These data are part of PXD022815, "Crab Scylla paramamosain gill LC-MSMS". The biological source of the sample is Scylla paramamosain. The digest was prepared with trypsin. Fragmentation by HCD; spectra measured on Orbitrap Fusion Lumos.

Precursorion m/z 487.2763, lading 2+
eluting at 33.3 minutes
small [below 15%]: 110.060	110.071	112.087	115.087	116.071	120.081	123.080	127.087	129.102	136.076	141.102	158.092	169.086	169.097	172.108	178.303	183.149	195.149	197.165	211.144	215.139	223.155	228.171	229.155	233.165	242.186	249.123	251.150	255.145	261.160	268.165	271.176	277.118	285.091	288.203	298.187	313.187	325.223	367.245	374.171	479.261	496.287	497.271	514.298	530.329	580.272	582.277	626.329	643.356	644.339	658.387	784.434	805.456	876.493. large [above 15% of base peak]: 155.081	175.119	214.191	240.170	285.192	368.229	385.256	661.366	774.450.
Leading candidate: PAFQELIR (85%)
Chemical formula: C45H72N12O12 | Calculated monoisotopic mass: 972.5393 Da | Matched intensity: 12% | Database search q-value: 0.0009 | Neutral mass: 972.538 Da
Peak identities: 175.119: y1, 288.203: y2, 530.329: y4, 658.387: y5, 805.456: y6, 876.493: y7, 169.097: b2, 158.092: y1-NH3, 271.176: y2-NH3, 141.102: a2, 112.087: Imm-R-NH3, 120.081: Imm-F